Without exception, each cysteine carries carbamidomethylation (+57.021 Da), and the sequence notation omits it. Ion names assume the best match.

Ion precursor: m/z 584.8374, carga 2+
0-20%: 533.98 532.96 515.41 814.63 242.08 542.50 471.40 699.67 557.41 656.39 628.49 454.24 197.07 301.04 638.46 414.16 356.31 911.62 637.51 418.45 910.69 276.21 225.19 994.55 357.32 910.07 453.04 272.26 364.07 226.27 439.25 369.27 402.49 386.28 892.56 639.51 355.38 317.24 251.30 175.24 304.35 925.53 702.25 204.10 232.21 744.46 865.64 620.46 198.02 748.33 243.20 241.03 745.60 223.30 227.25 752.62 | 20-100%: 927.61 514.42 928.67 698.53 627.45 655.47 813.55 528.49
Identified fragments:
| m/z | ion |
|---|---|
| 175.24 | y1 |
| 304.35 | y2 |
| 514.42 | y4 |
| 627.45 | y5 |
| 698.53 | y6 |
| 813.55 | y7 |
| 927.61 | y8 |
| 528.49 | y9^2 |
| 356.31 | b3 |
| 471.40 | b4 |
| 542.50 | b5 |
| 655.47 | b6 |
| 752.62 | b7 |
| 865.64 | b8 |
| 994.55 | b9 |
| 225.19 | b2-17 |
| 454.24 | b4-17 |
| 637.51 | b6-18 |
| 638.46 | b6-17 |
| 515.41 | y4 13C |
| 628.49 | y5 13C |
| 639.51 | b6-17 13C |
| 656.39 | b6 13C |
| 699.67 | y6 13C |
| 814.63 | y7 13C |
| 928.67 | y8 13C |
Best candidate: LKNDALPIER - 99%
Elemental formula: C51H89N15O16
Monoisotopic mass: 1167.6612 Da
Share of listed intensity explained: 76%
Bond coverage: 9 of 9
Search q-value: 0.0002
Species: Bacillus subtilis
Neutral mass: 1167.660 Da
Order not fixed by the main ion series: none

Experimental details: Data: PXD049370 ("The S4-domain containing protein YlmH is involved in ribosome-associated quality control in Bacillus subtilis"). Species of origin: Bacillus subtilis subsp. subtilis str. 168. Conditions of this sample: strain: 168; material: cells; medium: LB; extract: anti-FLAG affinity pull-down, in-gel tryptic digest. Digestion enzyme: trypsin. For these measurements the instrument was Q Exactive Plus. Low-resolution MS/MS; allow 0.5 m/z on fragment masses.